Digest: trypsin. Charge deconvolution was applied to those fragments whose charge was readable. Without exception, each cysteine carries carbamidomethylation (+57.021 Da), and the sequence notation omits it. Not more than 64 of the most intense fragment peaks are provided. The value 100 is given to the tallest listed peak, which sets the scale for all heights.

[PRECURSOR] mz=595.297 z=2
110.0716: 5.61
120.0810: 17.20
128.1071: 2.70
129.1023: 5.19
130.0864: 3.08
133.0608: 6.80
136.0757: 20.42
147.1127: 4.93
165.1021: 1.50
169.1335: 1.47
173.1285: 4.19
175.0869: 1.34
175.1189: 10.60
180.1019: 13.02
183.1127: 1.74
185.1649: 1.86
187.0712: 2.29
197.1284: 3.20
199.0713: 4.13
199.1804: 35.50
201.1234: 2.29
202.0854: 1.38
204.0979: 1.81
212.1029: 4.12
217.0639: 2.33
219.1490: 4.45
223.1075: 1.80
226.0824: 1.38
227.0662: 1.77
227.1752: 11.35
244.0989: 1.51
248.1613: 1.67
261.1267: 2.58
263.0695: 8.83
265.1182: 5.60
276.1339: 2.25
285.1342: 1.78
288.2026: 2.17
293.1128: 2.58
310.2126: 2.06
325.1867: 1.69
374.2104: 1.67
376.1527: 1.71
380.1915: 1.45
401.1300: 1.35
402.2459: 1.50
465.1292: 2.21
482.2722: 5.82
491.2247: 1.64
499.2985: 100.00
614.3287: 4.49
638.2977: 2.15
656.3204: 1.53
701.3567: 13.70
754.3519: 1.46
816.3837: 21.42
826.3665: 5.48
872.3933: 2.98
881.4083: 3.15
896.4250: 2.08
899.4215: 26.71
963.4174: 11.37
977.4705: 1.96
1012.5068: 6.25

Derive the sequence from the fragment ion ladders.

Neutral precursor mass: 1188.579 Da, from m/z 595.297 at charge 2+.

y ladder, starting at 19.018 for water plus a proton, read from the C-terminus:
y1 175.1189: +156.1011 = R
y2 288.2026: +113.0837 = L/I
y3 402.2459: +114.0433 = N
y4 499.2985: +97.0526 = P
y5 614.3287: +115.0302 = D
y6 701.3567: +87.0280 = S
y7 816.3837: +115.0270 = D
y8 963.4174: +147.0337 = M(+15.99)
Subtracting the last y ion from MH+: 226.17 = perhaps L/I + L/I

From a start of one proton (1.007), the b ions read from the N-terminal end:
b2 227.1752: +226.1679 = perhaps L/I + L/I
b3 374.2104: +147.0352 = M(+15.99)

Putting the steps together: <gap 226.1679>M(ox)DSDPNLR. This is not a full sequence. L is written for L/I.

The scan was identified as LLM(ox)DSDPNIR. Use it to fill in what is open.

226.1679 Da is LL, whose residues add up to 226.168.
Peptide mass: 1188.581 Da (calculated).

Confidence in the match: 0.99
Fragment annotation: 175.1189: y1, 199.1804: a2, 212.1029: int PN, 227.1752: b2, 261.1267: int LM(ox), 263.0695: int M(ox)D, 288.2026: y2, 310.2126: b3-64, 325.1867: int PNI, 374.2104: b3, 376.1527: int LM(ox)D, 402.2459: y3, 465.1292: int M(ox)DSD, 482.2722: y4-17, 499.2985: y4, 614.3287: y5, 701.3567: y6, 816.3837: y7, 899.4215: y8-64, 963.4174: y8, 1012.5068: y9-64